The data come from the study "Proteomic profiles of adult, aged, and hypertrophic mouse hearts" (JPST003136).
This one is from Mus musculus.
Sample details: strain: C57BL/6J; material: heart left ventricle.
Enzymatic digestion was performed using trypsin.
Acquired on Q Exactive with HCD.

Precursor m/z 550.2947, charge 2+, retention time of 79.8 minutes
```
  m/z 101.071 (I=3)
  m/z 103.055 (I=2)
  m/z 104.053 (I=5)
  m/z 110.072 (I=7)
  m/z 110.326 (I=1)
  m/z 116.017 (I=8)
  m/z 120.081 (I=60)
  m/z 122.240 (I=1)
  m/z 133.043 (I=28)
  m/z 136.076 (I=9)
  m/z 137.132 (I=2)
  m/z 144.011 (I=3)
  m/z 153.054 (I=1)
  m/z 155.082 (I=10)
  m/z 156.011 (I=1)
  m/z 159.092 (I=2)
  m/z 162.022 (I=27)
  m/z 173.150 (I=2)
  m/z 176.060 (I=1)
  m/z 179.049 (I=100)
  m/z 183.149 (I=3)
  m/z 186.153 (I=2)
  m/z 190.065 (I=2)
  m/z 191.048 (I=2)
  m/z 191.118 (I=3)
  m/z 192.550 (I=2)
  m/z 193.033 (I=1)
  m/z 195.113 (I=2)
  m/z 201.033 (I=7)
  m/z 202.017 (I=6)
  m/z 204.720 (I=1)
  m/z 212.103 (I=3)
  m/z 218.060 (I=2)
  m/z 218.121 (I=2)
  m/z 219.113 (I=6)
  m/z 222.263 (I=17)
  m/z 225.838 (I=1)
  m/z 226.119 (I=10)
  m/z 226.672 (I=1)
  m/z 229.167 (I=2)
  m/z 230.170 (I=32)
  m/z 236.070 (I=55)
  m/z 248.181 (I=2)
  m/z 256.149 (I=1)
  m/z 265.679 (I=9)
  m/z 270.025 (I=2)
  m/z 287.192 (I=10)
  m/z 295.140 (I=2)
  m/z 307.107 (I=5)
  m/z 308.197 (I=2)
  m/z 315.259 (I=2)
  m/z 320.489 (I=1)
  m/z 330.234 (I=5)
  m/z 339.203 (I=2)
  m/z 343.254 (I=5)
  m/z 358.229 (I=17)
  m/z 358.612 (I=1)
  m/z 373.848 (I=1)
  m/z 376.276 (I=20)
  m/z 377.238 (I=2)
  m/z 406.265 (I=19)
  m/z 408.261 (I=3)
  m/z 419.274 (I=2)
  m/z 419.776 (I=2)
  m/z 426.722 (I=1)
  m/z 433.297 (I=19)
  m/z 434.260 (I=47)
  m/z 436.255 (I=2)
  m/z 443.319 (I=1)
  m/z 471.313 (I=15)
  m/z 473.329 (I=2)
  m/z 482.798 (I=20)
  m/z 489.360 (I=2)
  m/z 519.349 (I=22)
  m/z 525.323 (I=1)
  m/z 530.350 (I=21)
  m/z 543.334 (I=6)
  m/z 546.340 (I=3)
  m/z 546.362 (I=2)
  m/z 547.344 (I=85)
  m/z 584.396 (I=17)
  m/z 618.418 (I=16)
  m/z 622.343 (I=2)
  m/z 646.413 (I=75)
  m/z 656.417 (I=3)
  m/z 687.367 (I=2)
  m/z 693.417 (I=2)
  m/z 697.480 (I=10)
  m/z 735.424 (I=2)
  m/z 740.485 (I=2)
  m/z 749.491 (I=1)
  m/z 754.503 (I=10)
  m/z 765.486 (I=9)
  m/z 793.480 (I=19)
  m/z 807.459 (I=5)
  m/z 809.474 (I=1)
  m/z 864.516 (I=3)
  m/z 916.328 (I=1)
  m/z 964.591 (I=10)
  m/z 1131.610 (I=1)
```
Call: (tmt)-GFLVFAGC(cam) [0.99]
Modified residues: a TMT 6/10/11-plex tag on the N-terminus and carbamidomethylation on C8 | Formula: C49[13C]4H79N10[15N]O12S | Bond coverage: 7 of 7 | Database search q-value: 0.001 | Precursor neutral mass: 1098.575 Da | Peptide ends: one end was not made by the enzyme
Peaks accounted for:
  120.081 immonium F
  133.043 immonium C(cam)
  179.049 y1
  191.118 internal-FA-28
  218.060 y2-18
  219.113 internal-FA
  230.170 tag ion
  236.070 y2
  287.192 b1
  307.107 y3
  406.265 a2
  434.260 b2
  519.349 a3
  547.344 b3
  618.418 a4
  646.413 b4
  765.486 a5
  793.480 b5
  864.516 b6